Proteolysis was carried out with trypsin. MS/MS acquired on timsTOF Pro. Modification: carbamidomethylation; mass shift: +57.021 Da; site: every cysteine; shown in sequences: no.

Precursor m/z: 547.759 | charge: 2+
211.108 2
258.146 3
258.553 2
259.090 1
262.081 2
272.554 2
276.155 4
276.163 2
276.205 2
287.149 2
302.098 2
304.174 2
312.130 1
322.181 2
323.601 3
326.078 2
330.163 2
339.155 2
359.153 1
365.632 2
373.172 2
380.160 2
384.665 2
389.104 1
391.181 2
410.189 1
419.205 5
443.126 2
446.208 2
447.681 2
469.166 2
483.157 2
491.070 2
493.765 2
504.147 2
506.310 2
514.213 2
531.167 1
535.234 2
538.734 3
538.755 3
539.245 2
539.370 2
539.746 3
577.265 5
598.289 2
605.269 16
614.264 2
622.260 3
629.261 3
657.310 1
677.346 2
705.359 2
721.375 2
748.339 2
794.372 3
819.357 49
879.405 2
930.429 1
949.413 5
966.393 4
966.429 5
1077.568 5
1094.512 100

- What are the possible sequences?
  FRDGEVDEK
Estimated probability: 95%
Alternatives: none

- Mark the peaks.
  - y2-H2O, 258.146
- y2, 276.155
- b2-NH3, 287.149
- int. DGE, 302.098
- b2, 304.174
- y3-H2O, 373.172
- y3, 391.181
- b7++, 410.189
- b3, 419.205
- p-H2O++, 538.755
- p-NH3++, 539.245
- b5, 605.269
- b7, 819.357
- y8-NH3, 930.429
- p, 1094.512

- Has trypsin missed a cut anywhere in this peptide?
  missed=1; after R2.

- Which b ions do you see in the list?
  b2, b3, b5 and b7.

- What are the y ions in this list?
  y2 and y3.

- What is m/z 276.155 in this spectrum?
  m/z 276.155 is due to y2, that is, the last 2 residues (EK), charge 1+.